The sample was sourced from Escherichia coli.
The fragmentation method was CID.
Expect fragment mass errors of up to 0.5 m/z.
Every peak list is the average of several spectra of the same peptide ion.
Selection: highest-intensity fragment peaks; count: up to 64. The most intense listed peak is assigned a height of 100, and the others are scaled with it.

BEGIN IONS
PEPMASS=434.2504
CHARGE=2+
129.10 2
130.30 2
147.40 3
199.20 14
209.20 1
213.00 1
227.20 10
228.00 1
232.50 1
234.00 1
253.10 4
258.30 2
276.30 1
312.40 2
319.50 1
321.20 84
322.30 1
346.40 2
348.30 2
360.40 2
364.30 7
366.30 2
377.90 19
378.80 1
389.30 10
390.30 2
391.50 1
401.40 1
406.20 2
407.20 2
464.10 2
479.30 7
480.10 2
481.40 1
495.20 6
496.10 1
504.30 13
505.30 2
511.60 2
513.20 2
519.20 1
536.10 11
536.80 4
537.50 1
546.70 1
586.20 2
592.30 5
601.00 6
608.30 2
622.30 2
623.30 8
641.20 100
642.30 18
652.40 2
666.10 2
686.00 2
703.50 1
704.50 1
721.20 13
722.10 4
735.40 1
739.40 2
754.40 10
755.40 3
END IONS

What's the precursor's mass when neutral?
Evaluating 2 × (m/z − 1.00728) gives 866.486 Da.

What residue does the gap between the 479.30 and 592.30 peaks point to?
Subtraction gives 113.00, which matches the residue mass of leucine or isoleucine (L/I) (113.08).

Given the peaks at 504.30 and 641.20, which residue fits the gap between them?
That is a gap of 136.90, so it matches histidine (H) (residue mass 137.06).

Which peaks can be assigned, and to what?
389.30 is y3 +IEK | 504.30 is y4 +D | 641.20 is y5 +H | 321.20 is y5²⁺ | 754.40 is y6 +L | 377.90 is y6²⁺ | 227.20 is b2 +LL | 364.30 is b3 +H | 479.30 is b4 +D | 592.30 is b5 +I | 129.10 is y1-H2O | 623.30 is y5-H2O | 346.40 is b3-H2O | 199.20 is a2 | 390.30 is y3 M+1 | 480.10 is b4 M+1 | 505.30 is y4 M+1 | 642.30 is y5 M+1 | 755.40 is y6 M+1

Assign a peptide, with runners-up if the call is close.
LLHDIEK (almost certain)

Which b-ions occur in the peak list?
b2, b3, b4 and b5.

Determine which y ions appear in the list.
y3, y4, y5 and y6.

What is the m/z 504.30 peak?
The m/z 504.30 peak is y4, meaning the last 4 residues (DIEK), charge 1+.

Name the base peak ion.
m/z 641.20 is identified as y5, representing the last 5 residues (HDIEK), charge 1+.